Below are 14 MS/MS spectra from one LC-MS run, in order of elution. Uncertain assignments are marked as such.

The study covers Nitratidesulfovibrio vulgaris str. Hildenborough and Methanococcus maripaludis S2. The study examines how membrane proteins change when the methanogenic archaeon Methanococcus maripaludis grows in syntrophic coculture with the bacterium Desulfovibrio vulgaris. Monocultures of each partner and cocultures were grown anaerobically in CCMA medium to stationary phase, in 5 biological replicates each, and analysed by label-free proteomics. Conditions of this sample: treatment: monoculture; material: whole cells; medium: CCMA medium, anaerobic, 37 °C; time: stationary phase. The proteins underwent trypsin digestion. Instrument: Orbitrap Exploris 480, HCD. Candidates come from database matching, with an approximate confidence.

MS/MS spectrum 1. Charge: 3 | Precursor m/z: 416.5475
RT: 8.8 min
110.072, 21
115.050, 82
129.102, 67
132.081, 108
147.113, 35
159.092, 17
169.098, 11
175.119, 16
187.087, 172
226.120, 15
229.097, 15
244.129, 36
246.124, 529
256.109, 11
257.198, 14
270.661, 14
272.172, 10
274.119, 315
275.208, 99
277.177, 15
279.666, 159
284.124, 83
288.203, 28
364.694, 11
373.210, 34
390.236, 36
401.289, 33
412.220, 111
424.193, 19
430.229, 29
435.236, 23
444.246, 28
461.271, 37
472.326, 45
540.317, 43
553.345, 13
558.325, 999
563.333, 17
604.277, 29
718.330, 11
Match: HNTAPYKYPR isolated at M+1 (20%) or HN(+0.98)TAPYKYPR (20%) or something unlisted (60%)
Either deamidation, or the instrument picked a heavier isotope.
Fragment assignments for the first candidate: 175.119 = y1 +R, 272.172 = y2 +P, 435.236 = y3 +Y, 563.333 = y4 +K, 412.220 = y6 2+ +PY, 424.193 = b4, 110.072 = imm. H

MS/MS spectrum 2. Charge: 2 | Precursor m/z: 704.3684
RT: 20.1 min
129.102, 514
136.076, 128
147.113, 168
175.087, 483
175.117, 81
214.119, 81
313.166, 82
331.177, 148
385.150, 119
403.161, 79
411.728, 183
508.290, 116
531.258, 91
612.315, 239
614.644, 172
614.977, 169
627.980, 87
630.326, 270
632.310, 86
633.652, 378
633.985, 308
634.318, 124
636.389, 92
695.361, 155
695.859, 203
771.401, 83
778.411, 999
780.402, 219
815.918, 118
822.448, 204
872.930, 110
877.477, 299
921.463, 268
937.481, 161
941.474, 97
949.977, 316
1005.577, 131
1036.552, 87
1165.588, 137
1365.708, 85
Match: EAW(+15.99)KVPANSYVK (40%) or something unlisted (60%)
Fragment assignments: 147.113 = y1 +K, 778.411 = y7, 877.477 = y8 +V, 1005.577 = y9 +K, 403.161 = b3 +EAW(+15.99), 531.258 = b4 +K, 630.326 = b5 +V, 129.102 = y1-H2O, 385.150 = b3-H2O, 612.315 = b5-H2O, 780.402 = b7-H2O, 695.361 = prec-H2O 2+, 695.859 = prec-NH3 2+, 136.076 = imm. Y

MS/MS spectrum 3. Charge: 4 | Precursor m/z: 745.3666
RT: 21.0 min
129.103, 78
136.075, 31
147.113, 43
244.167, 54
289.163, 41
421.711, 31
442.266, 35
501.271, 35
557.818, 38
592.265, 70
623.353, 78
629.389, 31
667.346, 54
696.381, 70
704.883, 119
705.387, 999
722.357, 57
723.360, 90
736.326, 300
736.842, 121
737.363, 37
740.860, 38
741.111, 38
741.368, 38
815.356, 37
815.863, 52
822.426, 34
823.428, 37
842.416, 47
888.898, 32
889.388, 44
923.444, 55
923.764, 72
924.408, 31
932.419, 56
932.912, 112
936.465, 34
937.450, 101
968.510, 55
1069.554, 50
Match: RSGKLSPSTSISFNEESNDVHISTDGGR isolated at M+1 (85%) or something unlisted (15%)
Fragment assignments: 289.163 = y3 +GGR, 592.265 = y6 +STD, 842.416 = y8 +HI, 421.711 = y8 2+, 815.356 = y15 2+, 888.898 = y16 2+ +F, 932.419 = y17 2+ +S, 501.271 = b10 2+, 557.818 = b11 2+ +I, 740.860 = prec-NH3 4+, 741.111 = prec-NH3 4+ isotope, 741.368 = prec-NH3 4+ 2nd isotope, 815.863 = y15 2+ isotope

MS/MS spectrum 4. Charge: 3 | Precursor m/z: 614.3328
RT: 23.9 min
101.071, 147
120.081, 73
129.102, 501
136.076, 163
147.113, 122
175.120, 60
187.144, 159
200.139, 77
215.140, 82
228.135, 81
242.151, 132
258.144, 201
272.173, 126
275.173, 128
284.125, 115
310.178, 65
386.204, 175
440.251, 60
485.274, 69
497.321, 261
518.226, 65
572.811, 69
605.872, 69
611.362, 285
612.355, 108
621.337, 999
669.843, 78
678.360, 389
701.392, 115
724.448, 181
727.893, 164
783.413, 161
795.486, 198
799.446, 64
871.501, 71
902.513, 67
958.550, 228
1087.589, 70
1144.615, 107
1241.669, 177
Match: SGLQVNPGEYAINPKPR isolated at M+1 (99%)
Fragment assignments: 175.120 = y1 +R, 272.173 = y2 +P, 497.321 = y4 +PK, 611.362 = y5 +N, 724.448 = y6 +I, 795.486 = y7 +A, 958.550 = y8 +Y, 1087.589 = y9 +E, 1144.615 = y10 +G, 572.811 = y10 2+, 1241.669 = y11 +P, 621.337 = y11 2+, 678.360 = y12 2+ +N, 727.893 = y13 2+ +V, 258.144 = b3 +SGL, 386.204 = b4 +Q, 485.274 = b5 +V, 669.843 = y12-NH3 2+, 783.413 = y14-NH3 2+, 200.139 = int QV-CO, 228.135 = int QV, 242.151 = int LQ, 284.125 = int PGE, 518.226 = int PGEYA, 101.071 = imm. Q, 136.076 = imm. Y

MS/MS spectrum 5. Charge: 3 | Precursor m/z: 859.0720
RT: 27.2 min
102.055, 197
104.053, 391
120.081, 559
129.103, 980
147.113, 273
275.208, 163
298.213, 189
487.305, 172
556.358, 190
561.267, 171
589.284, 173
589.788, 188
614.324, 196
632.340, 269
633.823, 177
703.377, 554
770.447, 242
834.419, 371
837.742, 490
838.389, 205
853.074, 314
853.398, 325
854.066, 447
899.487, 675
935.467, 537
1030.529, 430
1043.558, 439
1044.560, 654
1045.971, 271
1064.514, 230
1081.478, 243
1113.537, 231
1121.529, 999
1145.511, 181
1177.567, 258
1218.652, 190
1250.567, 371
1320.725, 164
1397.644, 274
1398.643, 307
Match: ATLKENLEMM(+15.99)FEGETMANNEKK isolated at M+1 (95%)
Fragment assignments: 147.113 = y1 +K, 275.208 = y2 +K, 632.340 = y5 +NNE, 703.377 = y6 +A, 834.419 = y7 +M, 935.467 = y8 +T, 1064.514 = y9 +E, 1121.529 = y10 +G, 561.267 = y10 2+, 1250.567 = y11 +E, 1397.644 = y12 +F, 770.447 = b7, 899.487 = b8 +E, 1030.529 = b9 +M, 1177.567 = b10 +M(+15.99), 589.284 = b10 2+, 129.103 = y1-H2O, 614.324 = y5-H2O, 853.074 = prec-NH3 3+, 102.055 = imm. E, 104.053 = imm. M, 120.081 = imm. F, 589.788 = b10 2+ isotope, 1398.643 = y12 isotope

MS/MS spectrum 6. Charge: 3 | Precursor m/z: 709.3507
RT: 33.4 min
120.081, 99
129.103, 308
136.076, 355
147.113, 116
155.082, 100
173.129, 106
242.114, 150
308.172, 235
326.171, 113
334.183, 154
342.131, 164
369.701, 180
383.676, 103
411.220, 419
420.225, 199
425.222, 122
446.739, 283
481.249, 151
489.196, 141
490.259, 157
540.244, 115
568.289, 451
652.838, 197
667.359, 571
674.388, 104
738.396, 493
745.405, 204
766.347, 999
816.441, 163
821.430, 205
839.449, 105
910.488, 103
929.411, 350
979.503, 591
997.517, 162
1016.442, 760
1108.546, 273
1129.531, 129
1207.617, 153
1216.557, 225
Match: HGIPYVATASISYPEDFMK (99%)
Fragment assignments: 147.113 = y1 +K, 425.222 = y3 +FM, 766.347 = y6 +PED, 383.676 = y6 2+, 929.411 = y7 +Y, 1016.442 = y8 +S, 1129.531 = y9 +I, 1216.557 = y10 +S, 308.172 = b3 +HGI, 568.289 = b5 +PY, 667.359 = b6 +V, 334.183 = b6 2+, 738.396 = b7 +A, 369.701 = b7 2+, 839.449 = b8 +T, 420.225 = b8 2+, 910.488 = b9 +A, 997.517 = b10 +S, 129.103 = y1-H2O, 821.430 = b8-H2O, 411.220 = b8-H2O 2+, 446.739 = b9-H2O 2+, 979.503 = b10-H2O, 490.259 = b10-H2O 2+, 342.131 = int PED, 489.196 = int PEDF, 120.081 = imm. F, 136.076 = imm. Y

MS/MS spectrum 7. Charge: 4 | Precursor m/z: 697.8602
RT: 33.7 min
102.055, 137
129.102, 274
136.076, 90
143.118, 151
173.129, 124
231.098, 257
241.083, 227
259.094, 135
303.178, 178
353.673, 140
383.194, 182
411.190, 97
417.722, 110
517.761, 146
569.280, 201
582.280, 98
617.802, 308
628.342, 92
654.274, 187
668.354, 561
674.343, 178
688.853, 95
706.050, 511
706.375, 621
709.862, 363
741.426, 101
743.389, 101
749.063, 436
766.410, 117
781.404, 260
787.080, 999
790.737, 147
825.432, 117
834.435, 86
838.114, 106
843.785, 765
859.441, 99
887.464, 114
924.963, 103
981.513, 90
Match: EEGLNEISDRLLAIAEAEKHHEQR isolated at M+1 (99%)
Fragment assignments: 303.178 = y2 +QR, 569.280 = y4 +HE, 353.673 = y5 2+ +H, 834.435 = y6 +K, 417.722 = y6 2+, 517.761 = y8 2+ +AE, 582.280 = y9 2+ +E, 617.802 = y10 2+ +A, 674.343 = y11 2+ +I, 709.862 = y12 2+ +A, 766.410 = y13 2+ +L, 668.354 = y17 3+, 706.050 = y18 3+ +I, 749.063 = y19 3+ +E, 787.080 = y20 3+ +N, 843.785 = y22 3+ +GL, 259.094 = b2 +EE, 241.083 = b2-H2O, 411.190 = b4-H2O, 654.274 = b6-H2O, 102.055 = a1, 231.098 = a2

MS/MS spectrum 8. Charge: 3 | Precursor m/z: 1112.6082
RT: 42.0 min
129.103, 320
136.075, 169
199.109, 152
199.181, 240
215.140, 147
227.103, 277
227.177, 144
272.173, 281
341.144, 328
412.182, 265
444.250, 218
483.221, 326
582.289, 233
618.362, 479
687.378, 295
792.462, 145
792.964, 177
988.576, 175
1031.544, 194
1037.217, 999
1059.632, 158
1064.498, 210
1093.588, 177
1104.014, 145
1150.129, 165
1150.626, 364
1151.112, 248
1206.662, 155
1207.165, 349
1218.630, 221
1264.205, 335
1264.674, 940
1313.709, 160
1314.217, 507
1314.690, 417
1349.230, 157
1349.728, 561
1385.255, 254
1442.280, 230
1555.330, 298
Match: ILPENAAVDIN(+0.98)GNITTDPDKALAGSILPFGGIK (75%) or ILPENAAVDINGN(+0.98)ITTDPDKALAGSILPFGGIK (10%) or something unlisted (15%)
The peaks do not settle the modification site.
Fragment assignments for the first candidate: 618.362 = y6, 988.576 = y10, 1059.632 = y11 +A, 792.462 = y16 2+, 1150.626 = y23 2+, 1207.165 = y24 2+ +I, 1264.674 = y25 2+ +D, 1314.217 = y26 2+ +V, 1349.728 = y27 2+ +A, 1385.255 = y28 2+ +A, 1442.280 = y29 2+ +N, 1555.330 = y31 2+ +PE, 1037.217 = y31 3+, 227.177 = b2 +IL, 129.103 = y1-H2O, 199.181 = a2, 215.140 = int IT, 483.221 = int PENAA, 792.964 = y16 2+ isotope

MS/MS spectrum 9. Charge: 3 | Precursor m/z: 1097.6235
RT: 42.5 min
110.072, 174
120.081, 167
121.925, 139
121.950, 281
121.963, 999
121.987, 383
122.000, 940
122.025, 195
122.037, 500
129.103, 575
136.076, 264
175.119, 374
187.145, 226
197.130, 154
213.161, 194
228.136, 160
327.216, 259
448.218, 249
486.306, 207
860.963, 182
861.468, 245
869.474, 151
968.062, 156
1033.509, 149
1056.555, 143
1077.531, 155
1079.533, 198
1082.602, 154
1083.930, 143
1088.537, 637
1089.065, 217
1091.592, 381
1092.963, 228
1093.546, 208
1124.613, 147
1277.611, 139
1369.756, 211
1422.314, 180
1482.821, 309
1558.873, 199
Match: not identified

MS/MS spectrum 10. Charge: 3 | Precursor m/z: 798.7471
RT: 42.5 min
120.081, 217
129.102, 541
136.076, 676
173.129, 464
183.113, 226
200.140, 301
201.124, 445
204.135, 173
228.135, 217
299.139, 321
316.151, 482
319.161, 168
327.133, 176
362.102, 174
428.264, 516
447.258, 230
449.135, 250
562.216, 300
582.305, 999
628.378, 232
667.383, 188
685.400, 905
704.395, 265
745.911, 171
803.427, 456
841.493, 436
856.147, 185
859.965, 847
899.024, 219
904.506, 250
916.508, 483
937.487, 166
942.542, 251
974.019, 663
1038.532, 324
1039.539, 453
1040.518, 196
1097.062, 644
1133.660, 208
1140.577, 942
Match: ISDMDILDEDITKTVSAVKDGK isolated at M+1 (99%)
Fragment assignments: 204.135 = y2 +GK, 319.161 = y3 +D, 447.258 = y4 +K, 704.395 = y7 +SAV, 904.506 = y9 +TV, 1133.660 = y11 +TK, 745.911 = y14 2+ +EDI, 803.427 = y15 2+ +D, 859.965 = y16 2+ +L, 916.508 = y17 2+ +I, 974.019 = y18 2+ +D, 1039.539 = y19 2+ +M, 1097.062 = y20 2+ +D, 1140.577 = y21 2+ +S, 201.124 = b2 +IS, 316.151 = b3 +D, 562.216 = b5 +MD, 129.102 = y1-H2O, 183.113 = b2-H2O, 173.129 = a2, 362.102 = int DMD, 449.135 = int SDMD

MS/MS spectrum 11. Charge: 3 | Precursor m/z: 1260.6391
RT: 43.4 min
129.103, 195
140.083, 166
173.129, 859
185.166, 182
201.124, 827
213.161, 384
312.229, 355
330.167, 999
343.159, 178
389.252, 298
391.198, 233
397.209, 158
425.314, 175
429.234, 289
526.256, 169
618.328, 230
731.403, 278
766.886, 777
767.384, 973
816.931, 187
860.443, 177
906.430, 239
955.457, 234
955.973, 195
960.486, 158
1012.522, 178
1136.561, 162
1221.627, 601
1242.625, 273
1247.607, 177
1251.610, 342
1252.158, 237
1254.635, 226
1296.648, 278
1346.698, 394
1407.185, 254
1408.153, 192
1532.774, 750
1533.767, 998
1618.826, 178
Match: SIEVNSDNDIVVNENIIYN(+0.98)VPALDEFEINDGKGK isolated at M+2 (55%) or SIEVNSDNDIVVNEN(+0.98)IIYNVPALDEFEINDGKGK isolated at M+2 (10%) or SIEVNSDNDIVVNENIIYNVPALDEFEINDGKGK isolated at M+3 (10%) or SIEVNSDNDIVVN(+0.98)ENIIYNVPALDEFEINDGKGK isolated at M+2 (10%)
Either deamidation, or the instrument picked a heavier isotope.
Fragment assignments for the first candidate: 389.252 = y4, 618.328 = y6 +ND, 731.403 = y7 +I, 860.443 = y8 +E, 1136.561 = y10 +EF, 1532.774 = y14, 766.886 = y14 2+, 955.457 = y17 2+ +YN(+0.98)V, 1296.648 = y23 2+, 201.124 = b2 +SI, 330.167 = b3 +E, 429.234 = b4 +V, 129.103 = y1-H2O, 526.256 = b5-NH3, 173.129 = a2, 185.166 = int IV-CO, 213.161 = int IV, 312.229 = int IVV, 397.209 = int PALD, 767.384 = y14 2+ isotope, 1533.767 = y14 isotope

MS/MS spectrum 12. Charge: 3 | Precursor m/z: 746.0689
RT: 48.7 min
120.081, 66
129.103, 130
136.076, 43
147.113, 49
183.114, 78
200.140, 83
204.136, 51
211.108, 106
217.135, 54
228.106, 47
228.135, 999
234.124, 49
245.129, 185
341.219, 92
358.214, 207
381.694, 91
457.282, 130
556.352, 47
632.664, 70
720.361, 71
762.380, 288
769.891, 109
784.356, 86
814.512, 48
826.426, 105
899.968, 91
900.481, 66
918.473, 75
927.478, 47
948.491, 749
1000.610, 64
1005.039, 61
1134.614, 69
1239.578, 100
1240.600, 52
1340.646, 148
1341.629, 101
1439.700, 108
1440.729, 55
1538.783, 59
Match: LNIPFIVVTGGPMLPGEFQGK with a sodium ion in place of a proton (+21.982 Da) (unlocalised) (90%)
Fragment assignments: 147.113 = y1 +K, 204.136 = y2 +G, 784.356 = y7, 1239.578 = y12, 1340.646 = y13 +T, 1439.700 = y14 +V, 720.361 = y14 2+, 1538.783 = y15 +V, 769.891 = y15 2+, 826.426 = y16 2+ +I, 899.968 = y17 2+ +F, 948.491 = y18 2+ +P, 632.664 = y18 3+, 1005.039 = y19 2+ +I, 228.135 = b2 +LN, 341.219 = b3 +I, 129.103 = y1-H2O, 211.108 = b2-NH3, 200.140 = a2, 217.135 = int PF-CO, 245.129 = int PF, 358.214 = int IPF, 457.282 = int PFIV, 556.352 = int PFIVV, 120.081 = imm. F

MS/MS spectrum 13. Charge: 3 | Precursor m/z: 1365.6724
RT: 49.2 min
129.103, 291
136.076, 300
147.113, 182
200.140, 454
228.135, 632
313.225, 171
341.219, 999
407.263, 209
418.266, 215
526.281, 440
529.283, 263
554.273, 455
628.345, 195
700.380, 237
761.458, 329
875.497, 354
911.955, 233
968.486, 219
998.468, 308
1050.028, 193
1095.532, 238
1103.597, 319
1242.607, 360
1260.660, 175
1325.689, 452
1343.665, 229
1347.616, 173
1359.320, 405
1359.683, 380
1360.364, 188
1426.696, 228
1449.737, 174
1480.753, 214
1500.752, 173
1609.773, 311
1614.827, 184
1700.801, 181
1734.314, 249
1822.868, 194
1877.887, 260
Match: NLLMGVGSDAHFPWEVGNAYLNVEDFDLDNPKEFLK isolated at M+1 (85%) or something unlisted (15%)
Fragment assignments: 147.113 = y1 +K, 407.263 = y3 +FL, 761.458 = y6 +PKE, 875.497 = y7 +N, 1103.597 = y9 +LD, 1480.753 = y12 +DFD, 1609.773 = y13 +E, 1822.868 = y15 +NV, 911.955 = y15 2+, 968.486 = y16 2+ +L, 1050.028 = y17 2+ +Y, 1426.696 = y24 2+, 228.135 = b2 +NL, 341.219 = b3 +L, 529.283 = b5 +MG, 628.345 = b6 +V, 1095.532 = b11, 1242.607 = b12 +F, 998.468 = b19 2+, 129.103 = y1-H2O, 200.140 = a2, 313.225 = a3, 1359.320 = prec-H2O 3+, 136.076 = imm. Y

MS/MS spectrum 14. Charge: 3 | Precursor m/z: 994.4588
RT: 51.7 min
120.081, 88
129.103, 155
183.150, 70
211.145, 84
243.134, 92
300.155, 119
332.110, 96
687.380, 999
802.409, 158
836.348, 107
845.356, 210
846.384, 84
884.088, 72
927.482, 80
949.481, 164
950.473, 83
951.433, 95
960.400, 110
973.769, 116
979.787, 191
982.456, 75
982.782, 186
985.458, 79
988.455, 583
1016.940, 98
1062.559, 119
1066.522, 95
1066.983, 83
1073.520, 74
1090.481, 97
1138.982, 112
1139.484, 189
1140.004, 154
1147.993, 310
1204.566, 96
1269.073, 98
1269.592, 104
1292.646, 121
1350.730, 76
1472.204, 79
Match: ESDLEEFSKNILMDTELFDPATSGVR with a potassium ion in place of a proton (+37.956 Da); the site is not settled (20%) or ESDLEEFSKNLLMDTELFDPATSGVR plus a potassium ion in place of a proton (+37.956 Da), site not determined (20%) or something unlisted (60%)
These differ only by I and L, which have the same mass.
Fragment assignments for the first candidate: 687.380 = y7, 802.409 = y8 +D, 949.481 = y9 +F, 1062.559 = y10 +L, 1292.646 = y12 +TE, 1204.566 = y21 2+, 1269.073 = y22 2+ +E, 884.088 = y23 3+ +L, 332.110 = b3 +ESD, 845.356 = b14 2+, 960.400 = b16 2+ +TE, 1016.940 = b17 2+ +L, 1090.481 = b18 2+ +F, 1147.993 = b19 2+ +D, 836.348 = b14-H2O 2+, 1138.982 = b19-H2O 2+, 1139.484 = b19-NH3 2+, 988.455 = prec-H2O 3+, 243.134 = int LE, 120.081 = imm. F